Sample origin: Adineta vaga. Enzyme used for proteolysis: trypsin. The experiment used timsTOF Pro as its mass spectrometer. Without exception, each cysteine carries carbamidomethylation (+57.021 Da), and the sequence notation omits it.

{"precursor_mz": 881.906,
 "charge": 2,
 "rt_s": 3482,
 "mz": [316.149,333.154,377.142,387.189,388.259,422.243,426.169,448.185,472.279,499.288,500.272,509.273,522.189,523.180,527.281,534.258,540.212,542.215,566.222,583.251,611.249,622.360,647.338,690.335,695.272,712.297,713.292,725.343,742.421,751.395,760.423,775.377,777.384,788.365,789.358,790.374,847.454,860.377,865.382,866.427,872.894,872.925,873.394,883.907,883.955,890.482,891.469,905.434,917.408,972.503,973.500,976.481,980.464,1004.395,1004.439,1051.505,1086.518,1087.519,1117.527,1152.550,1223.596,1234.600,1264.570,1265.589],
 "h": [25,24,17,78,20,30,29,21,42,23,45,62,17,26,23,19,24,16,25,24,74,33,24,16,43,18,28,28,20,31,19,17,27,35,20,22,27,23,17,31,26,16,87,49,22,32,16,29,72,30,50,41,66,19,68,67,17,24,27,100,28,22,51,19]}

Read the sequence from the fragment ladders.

The 2+ precursor ion, m/z 881.906, has neutral mass 1761.797 Da.

The y-ion series, read from the C-terminus, with a start of 19.018 (water plus a proton):
y 422.243: +403.225 = a gap (residues unknown)
y 509.273: +87.030 = S
y 622.360: +113.087 = L/I
y 751.395: +129.035 = E
y 866.427: +115.032 = D
y 980.464: +114.037 = N
y 1051.505: +71.041 = A
y 1152.550: +101.045 = T
y 1223.596: +71.046 = A
The gap from the last y ion to the whole peptide (MH+) is 539.21, which corresponds to a gap (residues unknown)

b ladder as read from the N-terminus, with a proton (1.007) as the base:
b 426.169: +425.162 = a gap (residues unknown)
b 540.212: +114.043 = N
b 611.249: +71.037 = A
b 712.297: +101.048 = T

Reading, N- to C-terminus: [425.162]NATANDELS[403.225] (unresolved stretches are given as masses). L = Leu or Ile.

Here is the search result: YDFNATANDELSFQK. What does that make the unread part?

YDF accounts for the 425.162 gap (calc. 425.159).
FQK accounts for the 403.225 gap (calc. 403.222).
Calculated mass 1761.785 Da; observed 1761.797 Da.

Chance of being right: 99%
Annotation: 422.243 y3; 426.169 b3; 448.185 int DFNA; 509.273 y4; 523.180 b4-NH3; 540.212 b4; 583.251 a5; 611.249 b5; 622.360 y5; 695.272 b6-NH3; 712.297 b6; 751.395 y6; 866.427 y7; 872.894 precursor-H2O++; 873.394 precursor-NH3++; 980.464 y8; 1051.505 y9; 1152.550 y10; 1223.596 y11